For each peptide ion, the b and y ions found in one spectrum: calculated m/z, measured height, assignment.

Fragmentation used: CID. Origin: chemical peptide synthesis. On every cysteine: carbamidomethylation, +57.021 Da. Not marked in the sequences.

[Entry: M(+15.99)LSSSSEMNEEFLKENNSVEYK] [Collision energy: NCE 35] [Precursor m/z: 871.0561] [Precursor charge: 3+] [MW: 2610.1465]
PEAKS
261.127 [3](b2)  310.176 [2](y2)  348.159 [1](b3)  555.775 [3](y9²⁺)  612.317 [2](y10²⁺)
685.851 [3](y11²⁺)  738.297 [2](b7)  739.362 [2](y6)  750.372 [4](y12²⁺)  814.894 [2](y13²⁺)
815.360 [2](b14²⁺)  853.405 [17](y7)  937.435 [10](y15²⁺)  982.448 [3](y8)  983.381 [1](b9)
1001.957 [7](y16²⁺)  1037.441 [1](b18²⁺)  1045.473 [17](y17²⁺)  1088.989 [17](y18²⁺)  1110.543 [2](y9)
1112.423 [1](b10)  1132.505 [44](y19²⁺)  1151.496 [3](b20²⁺)  1176.021 [100](y20²⁺)  1223.627 [2](y10)
1232.563 [5](y21²⁺)

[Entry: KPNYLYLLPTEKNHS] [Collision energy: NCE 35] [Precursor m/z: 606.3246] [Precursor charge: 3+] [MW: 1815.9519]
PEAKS
226.155 [2](b2)  243.109 [2](y2)  340.198 [5](b3)  357.152 [2](y3)  358.172 [2](y6²⁺)
390.208 [5](b6²⁺)  406.698 [56](y7²⁺)  446.750 [10](b7²⁺)  463.241 [8](y8²⁺)  485.247 [3](y4)
503.261 [6](b4)  519.783 [5](y9²⁺)  551.818 [4](b9²⁺)  614.289 [3](y5)  616.345 [4](b5)
657.856 [2](y11²⁺)  715.337 [23](y6)  730.911 [3](b12²⁺)  739.388 [3](y12²⁺)  779.409 [25](b6)
787.932 [9](b13²⁺)  796.409 [9](y13²⁺)  812.390 [100](y7)  844.936 [32](y14²⁺)  856.462 [3](b14²⁺)
892.493 [60](b7)  925.474 [5](y8)  1005.577 [42](b8)

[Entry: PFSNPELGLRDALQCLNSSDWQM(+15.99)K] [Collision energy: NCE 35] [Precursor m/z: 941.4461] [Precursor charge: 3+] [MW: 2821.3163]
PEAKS
294.148 [2](y2)  332.160 [4](b3)  405.676 [3](y6²⁺)  422.207 [2](y3)  446.203 [11](b4)
543.256 [2](b5)  556.298 [2](b10²⁺)  608.286 [18](y4)  613.812 [5](b11²⁺)  642.771 [2](y10²⁺)
649.330 [5](b12²⁺)  672.299 [4](b6)  705.872 [4](b13²⁺)  706.800 [5](y11²⁺)  723.313 [7](y5)
763.342 [3](y12²⁺)  769.902 [11](b14²⁺)  785.383 [7](b7)  798.861 [3](y13²⁺)  810.345 [14](y6)
842.404 [7](b8)  849.917 [9](b15²⁺)  856.374 [3](y14²⁺)  897.377 [26](y7)  906.459 [18](b16²⁺)
955.488 [3](b9)  963.481 [8](b17²⁺)  990.967 [4](y16²⁺)  1006.997 [3](b18²⁺)  1011.420 [34](y8)
1019.478 [34](y17²⁺)  1050.513 [3](b19²⁺)  1076.020 [17](y18²⁺)  1108.026 [18](b20²⁺)  1111.589 [4](b10)
1124.504 [10](y9)  1140.541 [8](y19²⁺)  1189.067 [100](y20²⁺)  1201.066 [3](b21²⁺)  1226.616 [3](b11)
1246.089 [21](y21²⁺)  1265.095 [7](b22²⁺)  1284.535 [14](y10)  1289.605 [85](y22²⁺)  1297.654 [6](b12)
1338.613 [6](b23²⁺)  1363.139 [13](y23²⁺)  1410.738 [7](b13)  1412.593 [5](y11)  1525.677 [2](y12)
1538.796 [5](b14)  1596.714 [4](y13)

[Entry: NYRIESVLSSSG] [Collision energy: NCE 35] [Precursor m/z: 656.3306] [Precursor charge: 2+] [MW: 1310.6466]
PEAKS
250.103 [9](y3)  337.135 [18](y4)  431.725 [2](b7²⁺)  434.215 [7](b3)  450.219 [41](y5)
488.267 [15](b8²⁺)  517.777 [4](y10²⁺)  531.783 [29](b9²⁺)  547.299 [9](b4)  549.288 [8](y6)
575.299 [18](b10²⁺)  599.309 [57](y11²⁺)  618.815 [17](b11²⁺)  636.320 [15](y7)  676.341 [28](b5)
763.373 [10](b6)  765.362 [6](y8)  862.442 [88](b7)  878.447 [6](y9)  975.526 [100](b8)
1034.548 [4](y10)  1062.558 [44](b9)  1149.590 [11](b10)

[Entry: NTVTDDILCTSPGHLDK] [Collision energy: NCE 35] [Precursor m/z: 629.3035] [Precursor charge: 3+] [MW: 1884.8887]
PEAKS
188.116 [1](y3²⁺)  216.098 [5](b2)  315.166 [3](b3)  333.682 [2](y6²⁺)  427.722 [3](y8²⁺)
507.737 [7](y9²⁺)  512.283 [2](y4)  564.279 [5](y10²⁺)  620.821 [3](y11²⁺)  666.357 [8](y6)
678.335 [4](y12²⁺)  735.848 [9](y13²⁺)  753.389 [4](y7)  786.372 [91](y14²⁺)  835.906 [100](y15²⁺)
854.437 [9](y8)  886.430 [3](y16²⁺)  1014.467 [5](y9)